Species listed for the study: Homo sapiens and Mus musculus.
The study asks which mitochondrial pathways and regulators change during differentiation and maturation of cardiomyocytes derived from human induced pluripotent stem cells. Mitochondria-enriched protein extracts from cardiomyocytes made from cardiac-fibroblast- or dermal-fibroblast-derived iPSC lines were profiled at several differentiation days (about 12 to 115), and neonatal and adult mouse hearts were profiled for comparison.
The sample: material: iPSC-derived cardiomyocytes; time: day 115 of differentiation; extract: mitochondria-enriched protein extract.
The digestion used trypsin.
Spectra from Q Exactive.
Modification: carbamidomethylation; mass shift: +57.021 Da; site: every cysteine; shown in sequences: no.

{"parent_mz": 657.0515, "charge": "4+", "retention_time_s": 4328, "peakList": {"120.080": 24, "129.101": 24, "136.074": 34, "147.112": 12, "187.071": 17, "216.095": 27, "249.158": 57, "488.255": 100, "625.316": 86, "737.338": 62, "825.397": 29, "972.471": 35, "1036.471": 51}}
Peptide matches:
#1 SQDHKVGDEGVSGEEVFAEHGGQAR, probability 90%
PTMs: none
Chemical formula: C108H165N35O42
Calculated monoisotopic mass: 2624.1851 Da
Mass error: -3.1 ppm
Explained intensity: 68%
Cleavages seen: 6 of 24
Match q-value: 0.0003
Species: Homo sapiens
Measured neutral mass: 2624.177 Da
Interpreted peaks: F immonium 120.080, EG internal 187.071, b2 216.095, y5 488.255, y6 625.316, y14++ 737.338, y8 825.397, y9 972.471